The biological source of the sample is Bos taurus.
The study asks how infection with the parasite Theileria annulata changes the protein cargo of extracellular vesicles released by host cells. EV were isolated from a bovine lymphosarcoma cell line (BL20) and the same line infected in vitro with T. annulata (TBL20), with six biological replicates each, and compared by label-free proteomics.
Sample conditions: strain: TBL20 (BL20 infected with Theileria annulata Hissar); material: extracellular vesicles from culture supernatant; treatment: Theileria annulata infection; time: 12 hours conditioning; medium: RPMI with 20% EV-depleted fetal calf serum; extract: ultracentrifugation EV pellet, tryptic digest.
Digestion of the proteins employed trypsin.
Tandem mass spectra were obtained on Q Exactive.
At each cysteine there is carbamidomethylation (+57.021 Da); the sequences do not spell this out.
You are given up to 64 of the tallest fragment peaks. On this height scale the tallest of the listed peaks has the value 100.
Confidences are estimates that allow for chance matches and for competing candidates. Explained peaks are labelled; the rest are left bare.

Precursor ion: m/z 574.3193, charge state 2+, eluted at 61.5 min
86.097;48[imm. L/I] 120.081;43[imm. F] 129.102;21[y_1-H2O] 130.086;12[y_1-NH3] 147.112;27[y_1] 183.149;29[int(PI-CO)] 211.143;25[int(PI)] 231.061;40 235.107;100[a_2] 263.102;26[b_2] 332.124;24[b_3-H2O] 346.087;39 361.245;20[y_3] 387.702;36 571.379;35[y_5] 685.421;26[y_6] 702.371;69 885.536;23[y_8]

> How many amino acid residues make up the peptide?
10 residues long.

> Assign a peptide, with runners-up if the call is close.
* DFSINPITLK [99%]

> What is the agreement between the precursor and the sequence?
Theory gives m/z 574.3215; the error is then -3.9 ppm.

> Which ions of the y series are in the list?
y1, y3, y5, y6 and y8.

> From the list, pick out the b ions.
b2.

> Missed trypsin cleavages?
None were missed.